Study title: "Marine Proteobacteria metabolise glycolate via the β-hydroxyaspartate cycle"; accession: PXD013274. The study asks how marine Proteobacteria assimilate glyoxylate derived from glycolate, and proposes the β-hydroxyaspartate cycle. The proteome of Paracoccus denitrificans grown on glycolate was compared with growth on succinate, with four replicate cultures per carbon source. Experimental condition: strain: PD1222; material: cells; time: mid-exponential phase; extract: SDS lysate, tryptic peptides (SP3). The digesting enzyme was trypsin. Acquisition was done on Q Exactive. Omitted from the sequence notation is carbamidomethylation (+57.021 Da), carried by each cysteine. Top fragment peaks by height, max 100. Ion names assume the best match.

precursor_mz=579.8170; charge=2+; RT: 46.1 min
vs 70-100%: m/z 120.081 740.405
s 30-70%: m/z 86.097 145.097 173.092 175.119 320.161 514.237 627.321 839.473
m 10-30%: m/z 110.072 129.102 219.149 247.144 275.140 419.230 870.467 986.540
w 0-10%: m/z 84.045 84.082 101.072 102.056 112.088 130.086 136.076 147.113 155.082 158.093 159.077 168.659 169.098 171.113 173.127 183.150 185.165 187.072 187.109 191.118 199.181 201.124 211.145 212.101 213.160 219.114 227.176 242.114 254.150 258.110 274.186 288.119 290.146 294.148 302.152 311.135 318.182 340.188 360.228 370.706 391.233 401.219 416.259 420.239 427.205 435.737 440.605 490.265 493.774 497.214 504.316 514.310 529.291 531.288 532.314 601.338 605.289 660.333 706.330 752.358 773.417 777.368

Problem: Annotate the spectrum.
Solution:
| m/z | ion |
|---|---|
| 86.10 | immonium L/I |
| 110.07 | immonium H |
| 112.09 | immonium R-NH3 |
| 120.08 | immonium F |
| 145.10 | a_2 |
| 155.08 | b_2-H2O |
| 158.09 | y_1-NH3 |
| 173.09 | b_2 |
| 173.13 | int(IS-CO) |
| 175.12 | y_1 |
| 185.17 | int(VL-CO) |
| 191.12 | int(AF-CO) |
| 199.18 | int(LI-CO) |
| 201.12 | int(IS) |
| 213.16 | int(VL) |
| 219.11 | int(AF) |
| 219.15 | int(FV-CO) |
| 227.18 | int(LI) |
| 247.14 | int(FV) |
| 290.15 | y_2 |
| 302.15 | b_3-H2O |
| 318.18 | int(AFV) |
| 320.16 | b_3 |
| 360.23 | int(FVL) |
| 370.71 | y_6(2+) |
| 391.23 | a_4 |
| 401.22 | b_4-H2O |
| 419.23 | b_4 |
| 420.24 | y_7(2+) |
| 427.21 | y_3 |
| 493.77 | y_8(2+) |
| 497.21 | y_4-NH3 |
| 504.32 | a_5 |
| 514.24 | y_4 |
| 529.29 | y_9(2+) |
| 532.31 | b_5 |
| 627.32 | y_5 |
| 740.41 | y_6 |
| 839.47 | y_7 |
| 986.54 | y_8 |

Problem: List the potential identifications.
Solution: TAFVLISHDR 0.99